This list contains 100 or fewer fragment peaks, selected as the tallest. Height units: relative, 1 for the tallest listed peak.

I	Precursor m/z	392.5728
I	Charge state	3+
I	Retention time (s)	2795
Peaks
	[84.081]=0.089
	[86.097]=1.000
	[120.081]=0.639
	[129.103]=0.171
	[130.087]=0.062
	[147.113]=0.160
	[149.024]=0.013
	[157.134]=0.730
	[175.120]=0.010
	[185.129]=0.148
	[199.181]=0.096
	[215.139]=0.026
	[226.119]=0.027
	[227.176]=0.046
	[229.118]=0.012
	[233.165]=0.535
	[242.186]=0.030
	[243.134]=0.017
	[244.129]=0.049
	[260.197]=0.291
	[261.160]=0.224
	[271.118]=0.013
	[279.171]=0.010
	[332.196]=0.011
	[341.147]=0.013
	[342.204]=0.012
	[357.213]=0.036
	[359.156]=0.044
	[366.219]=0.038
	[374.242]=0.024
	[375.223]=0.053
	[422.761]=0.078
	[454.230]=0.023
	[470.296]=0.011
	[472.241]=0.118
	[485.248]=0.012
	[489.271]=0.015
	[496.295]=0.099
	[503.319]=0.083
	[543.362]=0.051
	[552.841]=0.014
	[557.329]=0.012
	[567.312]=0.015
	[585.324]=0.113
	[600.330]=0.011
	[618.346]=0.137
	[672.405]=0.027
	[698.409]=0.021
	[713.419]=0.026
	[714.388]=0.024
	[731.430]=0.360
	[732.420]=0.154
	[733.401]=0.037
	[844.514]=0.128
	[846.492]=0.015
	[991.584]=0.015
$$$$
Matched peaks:
y1 147.113
y2 260.197
y3 375.223
y4 503.319
y5 618.346
y6 731.430
y6(2+) 366.219
y7 844.514
y7(2+) 422.761
y8 991.584
y8(2+) 496.295
y9(2+) 552.841
b2 185.129
b3 332.196
y1-18 129.103
y1-17 130.087
y2-18 242.186
y3-18 357.213
y5-18 600.330
y6-18 713.419
a2 157.134
int. LL-28 199.181
int. LL 227.176
int. LD 229.118
int. LF-28 233.165
int. DK 244.129
int. LF 261.160
int. LLD 342.204
int. DKD 359.156
int. LFL 374.242
int. LLDK 470.296
int. LDKD 472.241
int. FLLD 489.271
imm. K-17 84.081
imm. L/I 86.097
imm. F 120.081
Proposed peptide: ALFLLDKDLK, 99%
Modified residues: none; Chemical formula: C56H94N12O15; Theoretical neutral mass: 1174.6962 Da; Precursor error: +0.3 ppm; Share of listed intensity explained: 90%; Bond coverage: 9 of 9; Neutral mass: 1174.697 Da; Order not fixed by the main ion series: none

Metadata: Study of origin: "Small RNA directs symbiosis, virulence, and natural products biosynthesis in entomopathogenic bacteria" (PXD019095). Sampled organism(s): Photorhabdus laumondii. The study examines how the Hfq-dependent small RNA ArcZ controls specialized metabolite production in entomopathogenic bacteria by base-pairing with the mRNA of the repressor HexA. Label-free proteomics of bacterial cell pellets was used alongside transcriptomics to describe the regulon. The peptides result from digestion with trypsin. Mass spectrometer: Q Exactive.